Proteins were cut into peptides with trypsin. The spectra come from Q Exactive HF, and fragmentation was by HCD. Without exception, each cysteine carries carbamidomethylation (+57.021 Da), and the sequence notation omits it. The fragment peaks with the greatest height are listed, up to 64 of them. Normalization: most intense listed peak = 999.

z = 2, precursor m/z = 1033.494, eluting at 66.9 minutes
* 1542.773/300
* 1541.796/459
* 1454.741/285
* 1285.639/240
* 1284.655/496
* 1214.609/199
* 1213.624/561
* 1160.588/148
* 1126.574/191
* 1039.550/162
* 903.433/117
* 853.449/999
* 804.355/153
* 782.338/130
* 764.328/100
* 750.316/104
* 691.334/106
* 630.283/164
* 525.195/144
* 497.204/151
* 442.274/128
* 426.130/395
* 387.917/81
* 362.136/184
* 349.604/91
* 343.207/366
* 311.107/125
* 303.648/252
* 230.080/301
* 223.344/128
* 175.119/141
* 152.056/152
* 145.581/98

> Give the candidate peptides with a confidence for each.
YM[Oxidation]DVSGLASSSVPANEVPAR
Confidence: secure, 99%
Close rivals: none in contention

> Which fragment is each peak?
y1 = 175.119 | b2 = 311.107 | y3 = 343.207 | b3-CH4SO = 362.136 | b3 = 426.130 | y4 = 442.274 | a4 = 497.204 | b4 = 525.195 | b7-H2O = 764.328 | b7 = 782.338 | y8 = 853.449 | y10 = 1039.550 | y11 = 1126.574 | y12 = 1213.624 | y13 = 1284.655 | y15 = 1454.741 | y16 = 1541.796